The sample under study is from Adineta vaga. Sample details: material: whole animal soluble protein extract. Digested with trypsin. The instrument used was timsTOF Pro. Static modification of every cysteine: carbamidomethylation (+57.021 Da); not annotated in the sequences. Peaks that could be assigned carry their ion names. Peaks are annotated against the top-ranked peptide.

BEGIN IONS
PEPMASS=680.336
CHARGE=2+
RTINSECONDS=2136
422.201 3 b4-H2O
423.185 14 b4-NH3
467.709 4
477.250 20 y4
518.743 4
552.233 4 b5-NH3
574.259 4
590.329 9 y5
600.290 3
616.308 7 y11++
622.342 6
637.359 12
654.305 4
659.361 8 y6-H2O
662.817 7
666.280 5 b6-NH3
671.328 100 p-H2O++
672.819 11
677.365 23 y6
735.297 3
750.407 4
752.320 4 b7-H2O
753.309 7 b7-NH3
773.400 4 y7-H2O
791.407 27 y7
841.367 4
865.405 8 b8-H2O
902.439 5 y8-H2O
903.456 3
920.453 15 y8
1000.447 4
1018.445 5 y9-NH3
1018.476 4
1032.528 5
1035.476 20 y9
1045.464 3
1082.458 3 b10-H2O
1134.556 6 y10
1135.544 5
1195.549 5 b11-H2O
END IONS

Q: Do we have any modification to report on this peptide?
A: No, there is none to report.

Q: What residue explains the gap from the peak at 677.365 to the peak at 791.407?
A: They sit 114.042 apart, and that matches asparagine (N) (residue mass 114.043).

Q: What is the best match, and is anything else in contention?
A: QPVDENSICGLK (almost certain)

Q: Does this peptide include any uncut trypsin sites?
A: Count: 0.

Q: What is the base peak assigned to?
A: Peak at m/z 671.328, assigned p-H2O++: the whole peptide after loss of water.

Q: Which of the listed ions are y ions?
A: y4, y5, y6, y7, y8, y9, y10 and y11.

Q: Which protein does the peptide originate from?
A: Sepiapterin reductase (XAT740_LOCUS48609, A0A816BFM7, Adineta ricciae), residues 206 to 217; it is shared, with other genes numbering 3.